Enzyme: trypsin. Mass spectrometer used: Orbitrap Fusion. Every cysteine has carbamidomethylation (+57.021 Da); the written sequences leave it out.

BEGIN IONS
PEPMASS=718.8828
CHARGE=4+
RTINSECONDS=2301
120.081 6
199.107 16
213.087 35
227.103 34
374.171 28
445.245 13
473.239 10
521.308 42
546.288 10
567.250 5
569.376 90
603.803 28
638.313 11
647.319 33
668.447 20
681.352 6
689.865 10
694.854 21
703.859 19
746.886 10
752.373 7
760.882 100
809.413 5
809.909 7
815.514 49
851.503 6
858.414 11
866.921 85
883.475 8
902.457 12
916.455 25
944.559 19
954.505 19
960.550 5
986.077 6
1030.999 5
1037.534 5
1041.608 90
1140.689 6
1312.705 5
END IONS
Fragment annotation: 569.376 = y5; 668.447 = y6; 815.514 = y7; 944.559 = y8; 1041.608 = y9; 521.308 = y9++; 883.475 = b11; 954.505 = b12; 546.288 = b13++; 603.803 = b14++; 647.319 = b15++; 703.859 = b16++; 760.882 = b17++; 809.413 = b18++; 866.921 = b19++; 916.455 = b20++; 638.313 = b15-H2O++; 694.854 = b16-H2O++; 752.373 = b17-NH3++; 858.414 = b19-NH3++; 199.107 = internal PE-CO; 213.087 = internal PD; 227.103 = internal PE; 374.171 = internal PEF; 473.239 = internal VPEF; 120.081 = immonium F; 809.909 = b18++ 13C
Interpretation: TGR(me)GGLAGGAAAHDSLNPDVPEFVPLALR (moderate, 75%)
Neutral mass: 2871.502 Da